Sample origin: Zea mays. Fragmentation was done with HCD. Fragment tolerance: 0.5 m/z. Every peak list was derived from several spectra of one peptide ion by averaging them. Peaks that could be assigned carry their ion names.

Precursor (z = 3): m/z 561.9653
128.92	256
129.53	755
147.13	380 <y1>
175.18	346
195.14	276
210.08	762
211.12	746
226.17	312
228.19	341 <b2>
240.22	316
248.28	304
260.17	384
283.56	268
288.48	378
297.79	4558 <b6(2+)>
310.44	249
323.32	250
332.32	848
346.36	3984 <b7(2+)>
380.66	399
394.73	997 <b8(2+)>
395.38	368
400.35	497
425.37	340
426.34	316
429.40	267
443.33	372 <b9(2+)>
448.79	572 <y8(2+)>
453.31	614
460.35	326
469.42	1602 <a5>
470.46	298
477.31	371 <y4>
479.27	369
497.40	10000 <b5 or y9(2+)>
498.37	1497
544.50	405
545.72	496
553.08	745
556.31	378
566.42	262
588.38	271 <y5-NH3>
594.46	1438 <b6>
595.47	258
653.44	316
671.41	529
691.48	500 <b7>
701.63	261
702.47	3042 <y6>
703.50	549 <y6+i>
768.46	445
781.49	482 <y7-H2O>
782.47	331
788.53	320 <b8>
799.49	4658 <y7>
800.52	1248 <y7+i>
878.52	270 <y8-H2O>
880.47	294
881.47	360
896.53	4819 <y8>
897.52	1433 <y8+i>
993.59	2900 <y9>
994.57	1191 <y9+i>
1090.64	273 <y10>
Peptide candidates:
1. ARPTAPPPPPPQSNEK, probability 0.99
PTMs: none
Molecular formula: C74H118N22O23
Calculated monoisotopic mass: 1682.8740 Da
Intensity explained: 73%
Bond coverage: 8 of 15